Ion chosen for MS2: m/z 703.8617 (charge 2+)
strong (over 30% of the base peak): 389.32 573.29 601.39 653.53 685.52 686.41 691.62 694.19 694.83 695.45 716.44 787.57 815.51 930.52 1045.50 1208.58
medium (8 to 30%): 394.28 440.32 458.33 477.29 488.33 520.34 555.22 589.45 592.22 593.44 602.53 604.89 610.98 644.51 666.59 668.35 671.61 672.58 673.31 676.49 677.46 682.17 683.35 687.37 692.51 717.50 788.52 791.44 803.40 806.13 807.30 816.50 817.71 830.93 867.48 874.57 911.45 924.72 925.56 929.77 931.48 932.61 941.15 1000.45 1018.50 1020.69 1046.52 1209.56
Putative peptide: TPYN(+0.98)DVDLVTIR [99%]
Calculated mass: 1405.7089 Da
Explained intensity: 47%
Neutral mass: 1405.709 Da
Order not fixed by the main ion series: T10-R12
Fragment annotation: y3 389.32, b4 477.29, y4 488.33, b5 592.22, y5 601.39, y5 M+1 602.53, y10++ 604.89, y11++ 653.53, b6-H2O 673.31, precursor-H2O++ 694.83, y6 716.44, y6 M+1 717.50, y7 815.51, y7 M+1 816.50, y8 930.52, y8 M+1 931.48, b9-H2O 1000.45, b9 1018.50, y9 1045.50, y9 M+1 1046.52, y10 1208.58, y10 M+1 1209.56

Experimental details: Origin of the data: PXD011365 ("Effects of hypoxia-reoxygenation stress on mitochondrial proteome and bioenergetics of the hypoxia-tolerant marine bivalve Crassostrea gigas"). The sample material stems from Magallana gigas. Sample details: material: gill mitochondria; extract: phosphoprotein-enriched mitochondrial proteins. Proteins were subjected to digestion with trypsin. Fragmented using CID. The fragment scans are low resolution (about ±0.5 m/z).